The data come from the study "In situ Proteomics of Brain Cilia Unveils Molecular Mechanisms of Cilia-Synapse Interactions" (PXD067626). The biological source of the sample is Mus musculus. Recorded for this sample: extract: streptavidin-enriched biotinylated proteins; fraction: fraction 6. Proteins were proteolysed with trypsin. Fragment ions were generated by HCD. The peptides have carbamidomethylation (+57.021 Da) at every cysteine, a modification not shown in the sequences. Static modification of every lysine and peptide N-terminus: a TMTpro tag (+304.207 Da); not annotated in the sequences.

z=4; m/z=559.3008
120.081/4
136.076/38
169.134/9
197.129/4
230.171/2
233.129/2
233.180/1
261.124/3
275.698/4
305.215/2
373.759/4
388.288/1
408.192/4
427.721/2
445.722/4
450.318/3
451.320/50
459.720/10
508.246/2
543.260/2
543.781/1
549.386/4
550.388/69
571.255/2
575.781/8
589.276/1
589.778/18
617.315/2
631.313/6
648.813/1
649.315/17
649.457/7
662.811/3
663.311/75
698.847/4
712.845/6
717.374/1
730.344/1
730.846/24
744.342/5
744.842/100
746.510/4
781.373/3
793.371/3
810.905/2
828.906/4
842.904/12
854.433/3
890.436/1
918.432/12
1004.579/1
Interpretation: EAM(ox)EHPYFYPVVK, 0.99
Theoretical neutral mass: 2233.1739 Da | Mass error: +0.1 ppm | Cleavages seen: 9 of 12 | Residues whose order the peaks leave open: E1-E4
Fragment assignments:
744.842  b9^2
663.311  b8^2
550.388  y2
451.320  y1
136.076  immonium Y
589.778  b7^2
918.432  b5
842.904  b11^2
459.720  b5^2
169.134  int. PV-CO
649.457  y3
275.698  y2^2
120.081  immonium F
408.192  int. PYF
746.510  y4
197.129  int. PV
373.759  y4^2
261.124  int. PY
854.433  b5-CH4SO
781.373  b4
793.371  b10^2
233.129  int. PY-CO
508.246  b6^2
571.255  int. PYFY
305.215  tag ion
717.374  b4-CH4SO
890.436  a5